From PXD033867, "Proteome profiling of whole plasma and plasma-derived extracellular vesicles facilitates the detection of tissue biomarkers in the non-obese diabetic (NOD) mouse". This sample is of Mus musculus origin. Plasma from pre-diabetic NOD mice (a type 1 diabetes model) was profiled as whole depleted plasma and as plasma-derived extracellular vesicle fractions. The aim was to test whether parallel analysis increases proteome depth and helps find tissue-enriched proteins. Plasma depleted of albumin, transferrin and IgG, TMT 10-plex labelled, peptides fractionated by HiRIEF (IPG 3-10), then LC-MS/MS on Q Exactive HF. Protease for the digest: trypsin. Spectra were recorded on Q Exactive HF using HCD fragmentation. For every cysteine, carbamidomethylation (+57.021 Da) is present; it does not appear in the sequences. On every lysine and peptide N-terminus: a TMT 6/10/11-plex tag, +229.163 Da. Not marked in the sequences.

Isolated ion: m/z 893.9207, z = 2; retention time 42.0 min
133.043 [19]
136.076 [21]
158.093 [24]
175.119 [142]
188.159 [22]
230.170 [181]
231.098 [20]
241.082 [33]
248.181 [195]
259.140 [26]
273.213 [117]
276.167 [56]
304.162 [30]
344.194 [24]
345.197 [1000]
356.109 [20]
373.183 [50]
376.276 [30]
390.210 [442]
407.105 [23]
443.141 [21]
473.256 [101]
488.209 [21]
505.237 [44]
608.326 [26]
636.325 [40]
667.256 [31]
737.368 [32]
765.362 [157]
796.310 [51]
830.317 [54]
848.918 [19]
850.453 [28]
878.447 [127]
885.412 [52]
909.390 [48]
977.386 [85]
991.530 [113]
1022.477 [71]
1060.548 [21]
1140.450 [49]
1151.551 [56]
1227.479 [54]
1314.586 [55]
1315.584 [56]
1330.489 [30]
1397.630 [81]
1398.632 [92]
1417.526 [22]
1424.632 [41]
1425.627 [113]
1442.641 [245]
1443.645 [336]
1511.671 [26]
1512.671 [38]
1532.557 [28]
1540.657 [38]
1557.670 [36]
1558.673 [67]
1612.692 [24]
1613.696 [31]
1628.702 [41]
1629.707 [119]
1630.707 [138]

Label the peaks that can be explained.
- 133.043: imm. C(cam)
- 136.076: imm. Y
- 158.093: y1-NH3+
- 175.119: y1+
- 230.170: whole tag
- 259.140: y2-NH3+
- 276.167: y2+
- 345.197: b1+
- 373.183: y3-NH3+
- 390.210: y3+
- 407.105: internal CMD
- 473.256: b2+
- 488.209: y4-NH3+
- 505.237: y4+
- 608.326: a3+
- 636.325: b3+
- 737.368: a4+
- 765.362: b4+
- 796.310: y6+
- 850.453: a5+
- 878.447: b5+
- 885.412: precursor-NH3++
- 909.390: y7+
- 991.530: b6+
- 1022.477: y8+
- 1314.586: y10+
- 1315.584: y10+ isotope
- 1397.630: b9+
- 1398.632: b9+ isotope
- 1424.632: y11-H2O+
- 1425.627: y11-NH3+
- 1442.641: y11+
- 1443.645: y11+ isotope
- 1511.671: b10+
- 1512.671: b10+ isotope

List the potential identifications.
DQYELLCMDNTR (firm)

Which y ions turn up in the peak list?
y1, y2, y3, y4, y6, y7, y8, y10 and y11.